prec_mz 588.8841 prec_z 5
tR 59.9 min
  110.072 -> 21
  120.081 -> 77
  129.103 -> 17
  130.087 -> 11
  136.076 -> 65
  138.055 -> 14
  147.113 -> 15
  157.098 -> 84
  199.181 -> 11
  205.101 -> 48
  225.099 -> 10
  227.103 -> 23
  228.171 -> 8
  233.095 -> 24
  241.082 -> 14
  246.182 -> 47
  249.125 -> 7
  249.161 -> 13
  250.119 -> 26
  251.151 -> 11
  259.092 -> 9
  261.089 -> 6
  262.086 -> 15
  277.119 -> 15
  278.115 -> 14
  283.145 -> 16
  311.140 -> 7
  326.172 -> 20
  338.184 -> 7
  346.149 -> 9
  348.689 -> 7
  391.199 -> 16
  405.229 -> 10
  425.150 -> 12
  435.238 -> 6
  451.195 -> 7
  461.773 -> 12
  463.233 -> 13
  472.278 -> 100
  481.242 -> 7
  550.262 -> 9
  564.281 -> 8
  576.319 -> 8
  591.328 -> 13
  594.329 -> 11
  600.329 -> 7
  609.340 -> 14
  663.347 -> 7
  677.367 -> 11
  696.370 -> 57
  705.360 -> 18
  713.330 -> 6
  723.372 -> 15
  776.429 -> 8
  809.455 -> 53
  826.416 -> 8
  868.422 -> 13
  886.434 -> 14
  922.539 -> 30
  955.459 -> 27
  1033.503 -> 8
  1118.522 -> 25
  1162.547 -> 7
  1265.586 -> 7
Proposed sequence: TMETLHLEYFEEAM[+15.9949]NYLLSHPEVK
Assignment confidence: very high
Calculated monoisotopic mass: 2939.3721 Da; Source protein: Acyl-coenzyme A thioesterase 2, mitochondrial (ACOT2, P49753); Residues: 261-284; Organism: Homo sapiens; Measured neutral mass: 2939.384 Da
Annotated peaks:
- 147.113: y1 +K
- 246.182: y2 +V
- 472.278: y4 +PE
- 609.340: y5 +H
- 696.370: y6 +S
- 348.689: y6^2
- 809.455: y7 +L
- 405.229: y7^2
- 922.539: y8 +L
- 461.773: y8^2
- 600.329: y10^2 +NY
- 233.095: b2 +TM
- 713.330: b6
- 826.416: b7 +L
- 955.459: b8 +E
- 1118.522: b9 +Y
- 1265.586: b10 +F
- 129.103: y1-H2O
- 130.087: y1-NH3
- 228.171: y2-H2O
- 591.328: y5-H2O
- 205.101: a2
- 225.099: int SH
- 227.103: int PE
- 241.082: int EE-H2O
- 249.125: int FE-CO
- 250.119: int NY-CO
- 251.151: int LH
- 259.092: int EE
- 261.089: int ME
- 262.086: int M[+15.9949]N
- 277.119: int FE
- 278.115: int NY
- 283.145: int YF-CO
- 311.140: int YF
- 326.172: int PEV
- 338.184: int LSH
- 391.199: int NYL
- 425.150: int M[+15.9949]NY
- 435.238: int LSHP
- 451.195: int SHPE
- 463.233: int HPEV
- 481.242: int ETLH
- 110.072: imm(H)
- 120.081: imm(F)
- 136.076: imm(Y)

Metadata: Species sampled: Homo sapiens. The digest was prepared with trypsin. Fragmentation was carried out by HCD.